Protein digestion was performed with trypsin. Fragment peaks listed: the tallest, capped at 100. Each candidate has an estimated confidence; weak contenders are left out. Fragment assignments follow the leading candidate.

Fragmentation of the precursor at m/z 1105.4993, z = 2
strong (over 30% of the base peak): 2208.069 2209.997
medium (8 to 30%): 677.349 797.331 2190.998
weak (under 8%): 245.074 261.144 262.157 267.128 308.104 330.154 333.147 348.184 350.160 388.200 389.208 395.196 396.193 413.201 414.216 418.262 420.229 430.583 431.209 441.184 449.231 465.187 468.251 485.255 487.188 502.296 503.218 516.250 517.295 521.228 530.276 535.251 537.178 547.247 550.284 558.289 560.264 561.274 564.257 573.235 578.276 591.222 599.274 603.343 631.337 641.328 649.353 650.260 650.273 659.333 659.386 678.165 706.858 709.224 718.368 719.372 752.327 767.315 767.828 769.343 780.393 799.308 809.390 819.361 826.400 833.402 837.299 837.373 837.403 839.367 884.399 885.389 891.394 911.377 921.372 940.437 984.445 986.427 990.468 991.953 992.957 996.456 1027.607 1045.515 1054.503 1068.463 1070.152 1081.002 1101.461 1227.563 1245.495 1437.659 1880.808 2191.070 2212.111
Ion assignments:
- 389.208: y3 +QNK
- 502.296: y4 +I
- 603.343: y5 +T
- 718.368: y6 +D
- 833.402: y7 +D
- 996.456: y8 +Y
- 767.315: y12++
- 1880.808: y15 +TFV
- 431.209: b4
- 578.276: b5 +F
- 677.349: b6 +V
- 837.373: b7 +C[+57.0215]
- 984.445: b8 +F
- 413.201: b4-H2O
- 560.264: b5-H2O
- 659.333: b6-H2O
- 819.361: b7-H2O
- 550.284: a5
- 649.353: a6
Call: LDTTFVC[+57.0215]FTEYDDTIQNK (secure)
Mods: carbamidomethylation on C7 | Mass error: -2.0 ppm | Explained intensity: 27% | Cleavages seen: 12 of 17 | Order taken from the database: L1-T3, T9-E10, Q16-K18